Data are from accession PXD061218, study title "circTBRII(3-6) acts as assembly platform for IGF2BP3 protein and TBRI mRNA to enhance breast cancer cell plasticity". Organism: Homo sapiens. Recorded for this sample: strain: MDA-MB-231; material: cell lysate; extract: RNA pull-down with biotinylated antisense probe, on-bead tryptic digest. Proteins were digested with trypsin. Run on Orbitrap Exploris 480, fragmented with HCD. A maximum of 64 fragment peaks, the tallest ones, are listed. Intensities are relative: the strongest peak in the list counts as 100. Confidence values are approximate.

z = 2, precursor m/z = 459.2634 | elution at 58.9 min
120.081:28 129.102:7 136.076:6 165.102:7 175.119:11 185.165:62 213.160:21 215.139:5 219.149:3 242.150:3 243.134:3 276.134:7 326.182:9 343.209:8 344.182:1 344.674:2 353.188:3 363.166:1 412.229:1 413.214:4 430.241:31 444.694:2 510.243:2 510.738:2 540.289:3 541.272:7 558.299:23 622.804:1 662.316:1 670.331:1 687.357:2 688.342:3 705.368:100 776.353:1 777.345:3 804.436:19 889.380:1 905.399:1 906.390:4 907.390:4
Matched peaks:
175.119,y(1) +R
343.209,y(3) +PA
430.241,y(4) +S
558.299,y(5) +Q
705.368,y(6) +F
353.188,y(6)^2
804.436,y(7) +V
213.160,b(2) +IV
326.182,y(3)-17
412.229,y(4)-18
413.214,y(4)-17
540.289,y(5)-18
541.272,y(5)-17
687.357,y(6)-18
688.342,y(6)-17
344.182,y(6)-18^2
344.674,y(6)-17^2
185.165,a(2)
276.134,int. FQ
363.166,int. FQS
120.081,imm F
Putative peptide: IVFQSPAR
Match confidence: confident, 99%
Mods: none
Formula: C42H68N12O11
Theoretical neutral mass: 916.5131 Da
Error: -0.9 ppm
Explained intensity: 86%
Cleavages seen: 6 of 7
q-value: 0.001
Taxon: Homo sapiens
Observed mass: 916.512 Da
Termini: one end was not made by the enzyme